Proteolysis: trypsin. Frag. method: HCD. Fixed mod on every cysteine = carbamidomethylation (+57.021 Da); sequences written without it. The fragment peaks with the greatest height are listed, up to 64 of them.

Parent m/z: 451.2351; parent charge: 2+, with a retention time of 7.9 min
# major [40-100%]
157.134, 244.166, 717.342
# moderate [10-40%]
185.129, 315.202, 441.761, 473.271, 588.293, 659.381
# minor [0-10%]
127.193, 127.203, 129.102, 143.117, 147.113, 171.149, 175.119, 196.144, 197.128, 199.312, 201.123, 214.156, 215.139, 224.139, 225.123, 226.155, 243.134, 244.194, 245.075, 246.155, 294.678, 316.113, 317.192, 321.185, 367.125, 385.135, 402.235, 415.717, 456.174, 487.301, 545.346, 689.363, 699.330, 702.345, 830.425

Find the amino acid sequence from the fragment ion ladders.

For precursor m/z 451.2351 and charge 2+: neutral mass 900.456 Da.

y series | from C-terminus | start H2O + H+ (19.018):
y1 147.113: +128.095 = K
y2 244.166: +97.053 = P
y3 315.202: +71.036 = A
y4 402.235: +87.033 = S
y5 473.271: +71.036 = A
y6 588.293: +115.022 = D
y7 717.342: +129.049 = E
y8 830.425: +113.083 = L/I
From the end of the y ladder to the whole peptide (MH+): 71.04 = A

Peptide matched to the spectrum: ALEDASAPK, computed mass 900.455 Da. Caveat: nothing in these steps tells L from I.

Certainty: 0.99
Fragment matches:
m/z 129.10: y1-H2O
m/z 147.11: y1
m/z 157.13: a2
m/z 185.13: b2
m/z 215.14: internal LE-CO
m/z 225.12: internal LE-H2O
m/z 226.16: y2-H2O
m/z 243.13: internal LE
m/z 244.17: y2
m/z 245.08: internal ED
m/z 315.20: y3
m/z 316.11: internal EDA
m/z 402.24: y4
m/z 415.72: y8^2
m/z 473.27: y5
m/z 588.29: y6
m/z 699.33: y7-H2O
m/z 717.34: y7
m/z 830.43: y8